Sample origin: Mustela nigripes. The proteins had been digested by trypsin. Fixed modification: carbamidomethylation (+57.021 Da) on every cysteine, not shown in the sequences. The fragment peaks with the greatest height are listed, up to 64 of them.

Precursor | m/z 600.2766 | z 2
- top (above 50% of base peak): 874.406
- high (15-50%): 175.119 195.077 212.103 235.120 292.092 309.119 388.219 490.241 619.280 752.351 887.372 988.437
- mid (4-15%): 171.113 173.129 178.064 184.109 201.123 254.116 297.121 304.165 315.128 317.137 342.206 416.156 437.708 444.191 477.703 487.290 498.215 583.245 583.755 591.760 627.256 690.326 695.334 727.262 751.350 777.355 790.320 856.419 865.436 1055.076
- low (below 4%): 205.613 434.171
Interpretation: NPNPSAEWER (0.99)
Calculated mass: 1198.5367 Da
Explained intensity: 52%
Cleavages seen: 8 of 9
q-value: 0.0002
Residues the ladder does not order: N1-P2
Peak labels:
m/z 175.119: y1
m/z 184.109: a2
m/z 195.077: b2-NH3
m/z 212.103: b2
m/z 304.165: y2
m/z 309.119: b3-NH3
m/z 437.708: y7²⁺
m/z 490.241: y3
m/z 591.760: prec-NH3²⁺
m/z 619.280: y4
m/z 690.326: y5
m/z 777.355: y6
m/z 874.406: y7
m/z 988.437: y8